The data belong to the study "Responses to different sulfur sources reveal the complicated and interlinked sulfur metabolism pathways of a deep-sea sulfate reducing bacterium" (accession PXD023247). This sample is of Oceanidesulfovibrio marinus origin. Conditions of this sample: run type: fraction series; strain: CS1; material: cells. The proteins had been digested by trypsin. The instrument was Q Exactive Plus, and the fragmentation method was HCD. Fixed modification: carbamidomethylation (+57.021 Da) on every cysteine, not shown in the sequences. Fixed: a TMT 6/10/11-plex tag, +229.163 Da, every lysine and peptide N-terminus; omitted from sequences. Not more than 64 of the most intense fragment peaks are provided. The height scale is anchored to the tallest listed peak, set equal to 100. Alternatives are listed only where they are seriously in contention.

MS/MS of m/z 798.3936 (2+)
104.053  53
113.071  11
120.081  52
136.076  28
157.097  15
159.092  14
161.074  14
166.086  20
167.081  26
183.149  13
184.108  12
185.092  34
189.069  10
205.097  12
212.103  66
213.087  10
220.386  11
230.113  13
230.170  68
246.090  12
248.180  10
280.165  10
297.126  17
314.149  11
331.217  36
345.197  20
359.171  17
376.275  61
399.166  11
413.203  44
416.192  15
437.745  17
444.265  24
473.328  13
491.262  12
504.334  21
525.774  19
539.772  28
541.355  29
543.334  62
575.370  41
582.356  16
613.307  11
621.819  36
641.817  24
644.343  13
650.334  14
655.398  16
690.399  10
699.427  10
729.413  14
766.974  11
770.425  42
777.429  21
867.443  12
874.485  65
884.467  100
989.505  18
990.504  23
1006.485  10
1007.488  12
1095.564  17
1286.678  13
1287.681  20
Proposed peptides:
1) TPINDNPNFGMF [99%]
Bond coverage: 8 of 11; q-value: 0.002; Source protein: AarF/ABC1/UbiB kinase family protein (DQK91_09495, A0A6P1ZI11); Position in protein: 373-384; Order taken from the database: P2-I3, P7-N8, F9-G10
Identified fragments: y_1 = 166.086; y_2 = 297.126; b_1 = 331.217; b_3 = 541.355; b_4 = 655.398; b_5 = 770.425; b_6 = 884.467; b_8 = 1095.564; b_6-NH3 = 867.443; int PNF = 359.171; int PNFG = 416.192; M immonium = 104.053; F immonium = 120.081; cleaved tag = 230.170